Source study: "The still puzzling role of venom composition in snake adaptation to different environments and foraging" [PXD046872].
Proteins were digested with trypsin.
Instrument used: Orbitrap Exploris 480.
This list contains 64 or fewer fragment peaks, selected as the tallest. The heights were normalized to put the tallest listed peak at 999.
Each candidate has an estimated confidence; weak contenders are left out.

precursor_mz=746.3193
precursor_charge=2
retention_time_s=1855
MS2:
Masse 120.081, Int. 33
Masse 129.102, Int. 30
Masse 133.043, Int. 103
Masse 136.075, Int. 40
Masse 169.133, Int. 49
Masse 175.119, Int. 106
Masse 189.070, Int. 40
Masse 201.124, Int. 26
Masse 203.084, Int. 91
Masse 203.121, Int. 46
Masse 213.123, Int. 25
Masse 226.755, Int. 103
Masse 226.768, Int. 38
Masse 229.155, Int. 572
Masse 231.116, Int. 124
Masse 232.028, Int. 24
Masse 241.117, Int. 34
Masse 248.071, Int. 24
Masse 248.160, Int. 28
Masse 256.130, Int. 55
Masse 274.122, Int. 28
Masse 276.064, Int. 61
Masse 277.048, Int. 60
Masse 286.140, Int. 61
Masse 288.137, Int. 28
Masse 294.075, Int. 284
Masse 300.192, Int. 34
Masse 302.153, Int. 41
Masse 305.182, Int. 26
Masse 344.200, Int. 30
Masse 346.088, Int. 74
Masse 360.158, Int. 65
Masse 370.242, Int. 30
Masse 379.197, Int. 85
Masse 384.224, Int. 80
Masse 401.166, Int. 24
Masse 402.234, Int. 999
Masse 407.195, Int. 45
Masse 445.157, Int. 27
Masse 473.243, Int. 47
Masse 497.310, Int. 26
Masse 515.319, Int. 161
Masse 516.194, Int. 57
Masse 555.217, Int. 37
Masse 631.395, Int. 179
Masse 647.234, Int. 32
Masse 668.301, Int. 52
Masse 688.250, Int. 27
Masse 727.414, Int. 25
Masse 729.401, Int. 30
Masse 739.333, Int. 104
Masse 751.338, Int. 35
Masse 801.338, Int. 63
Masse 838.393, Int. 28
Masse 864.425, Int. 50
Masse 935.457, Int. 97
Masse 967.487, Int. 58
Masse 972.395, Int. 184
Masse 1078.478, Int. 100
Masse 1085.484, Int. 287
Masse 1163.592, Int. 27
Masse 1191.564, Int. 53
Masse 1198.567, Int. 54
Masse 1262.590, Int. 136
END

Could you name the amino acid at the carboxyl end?
Aspartate, symbol D.

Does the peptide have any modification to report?
Yes. Modification entry: carbamidomethylation on C4 and carbamidomethylation on C11.

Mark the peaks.
294.075 y2+, 1078.478 y9+, 688.250 b5+, 801.338 b6+, 401.166 b6++, 972.395 b8+, 1085.484 b9+, 1198.567 b10+, 276.064 y2-H2O+, 120.081 F immonium, 133.043 C(cam) immonium

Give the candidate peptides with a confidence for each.
FHEC(cam)NLGNLIC(cam)D
ID confidence: firm, 99%
Alternative assignments: none

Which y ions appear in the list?
y2 and y9.

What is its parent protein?
Snake venom 5'-nucleotidase (A0A1L8D667, Bothrops atrox), residues 342 to 353.

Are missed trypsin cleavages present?
No, none.